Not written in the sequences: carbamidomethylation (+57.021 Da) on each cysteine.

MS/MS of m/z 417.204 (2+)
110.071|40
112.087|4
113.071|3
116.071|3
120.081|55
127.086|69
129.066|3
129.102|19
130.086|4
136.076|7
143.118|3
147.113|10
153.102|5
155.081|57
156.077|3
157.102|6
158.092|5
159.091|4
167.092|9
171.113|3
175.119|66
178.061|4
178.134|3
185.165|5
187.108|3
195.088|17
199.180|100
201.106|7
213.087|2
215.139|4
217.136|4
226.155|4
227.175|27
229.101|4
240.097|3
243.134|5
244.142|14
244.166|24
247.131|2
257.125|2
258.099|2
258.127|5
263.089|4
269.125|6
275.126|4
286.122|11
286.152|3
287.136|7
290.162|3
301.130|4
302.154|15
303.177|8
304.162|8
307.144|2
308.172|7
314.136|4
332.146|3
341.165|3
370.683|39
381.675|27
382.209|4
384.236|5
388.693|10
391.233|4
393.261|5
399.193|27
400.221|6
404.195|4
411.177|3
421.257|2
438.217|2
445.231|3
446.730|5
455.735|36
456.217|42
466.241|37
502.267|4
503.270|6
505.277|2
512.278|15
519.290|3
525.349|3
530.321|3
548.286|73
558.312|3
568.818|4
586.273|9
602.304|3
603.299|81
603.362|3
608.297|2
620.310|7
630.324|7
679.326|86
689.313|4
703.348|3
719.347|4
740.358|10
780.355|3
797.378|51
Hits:
1) GPMMLER (highly likely, 85%)
2) none of these (less likely, 15%)
Chemical formula: C34H60N10O10S2
Monoisotopic mass: 832.3935 Da
Intensity explained: 30%
Cleavages seen: 5 of 6
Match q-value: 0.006
Order not fixed by the main ion series: M4-L5
Peak assignments: 175.119 -> y1; 304.162 -> y2; 548.286 -> y4; 679.326 -> y5; 388.693 -> y6^2+; 155.081 -> b2; 286.122 -> b3; 158.092 -> y1-NH3; 286.152 -> y2-H2O; 287.136 -> y2-NH3; 400.221 -> y3-NH3; 127.086 -> a2; 258.127 -> a3; 112.087 -> R-NH3 immonium

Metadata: The protein sample was treated with trypsin for digestion. MS/MS on Orbitrap Exploris 480, fragmentation by HCD.